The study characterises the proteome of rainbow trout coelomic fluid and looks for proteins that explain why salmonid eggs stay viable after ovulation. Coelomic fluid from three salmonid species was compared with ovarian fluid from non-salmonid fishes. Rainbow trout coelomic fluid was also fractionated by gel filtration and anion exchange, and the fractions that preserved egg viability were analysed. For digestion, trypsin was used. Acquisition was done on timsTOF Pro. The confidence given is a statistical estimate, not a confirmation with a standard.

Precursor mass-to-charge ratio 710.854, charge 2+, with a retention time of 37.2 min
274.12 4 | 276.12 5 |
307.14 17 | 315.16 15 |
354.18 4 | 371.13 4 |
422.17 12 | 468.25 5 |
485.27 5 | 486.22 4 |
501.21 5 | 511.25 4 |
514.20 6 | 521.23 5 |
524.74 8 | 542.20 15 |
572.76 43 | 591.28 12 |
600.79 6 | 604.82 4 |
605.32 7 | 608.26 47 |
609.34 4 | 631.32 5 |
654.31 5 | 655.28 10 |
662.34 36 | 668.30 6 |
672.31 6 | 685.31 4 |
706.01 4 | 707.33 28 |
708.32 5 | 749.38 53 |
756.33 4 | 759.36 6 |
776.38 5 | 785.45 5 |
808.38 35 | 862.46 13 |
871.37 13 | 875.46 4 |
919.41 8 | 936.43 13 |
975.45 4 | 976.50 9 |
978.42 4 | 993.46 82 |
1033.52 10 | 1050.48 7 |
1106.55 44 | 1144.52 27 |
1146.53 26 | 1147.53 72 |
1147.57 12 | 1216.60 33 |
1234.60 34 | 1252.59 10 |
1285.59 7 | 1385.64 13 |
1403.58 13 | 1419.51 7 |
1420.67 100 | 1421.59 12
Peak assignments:
307.14: y_2 +C(cam)K
422.17: y_3 +D
521.23: y_4 +V
608.26: y_5 +S
707.33: y_6 +V
354.18: y_6++
808.38: y_7 +T
936.43: y_8 +Q
993.46: y_9 +G
1106.55: y_10 +L
1234.60: y_11 +Q
315.16: b_3 +SVQ
485.27: b_5 +LG
919.41: y_8-NH3
975.45: y_9-H2O
1216.60: y_11-H2O
Suggested sequence: SVQLGQTVSVDC(cam)K, 0.99
Chemical formula: C58H101N17O22S | Calculated mass: 1419.7028 Da | Share of listed intensity explained: 37% | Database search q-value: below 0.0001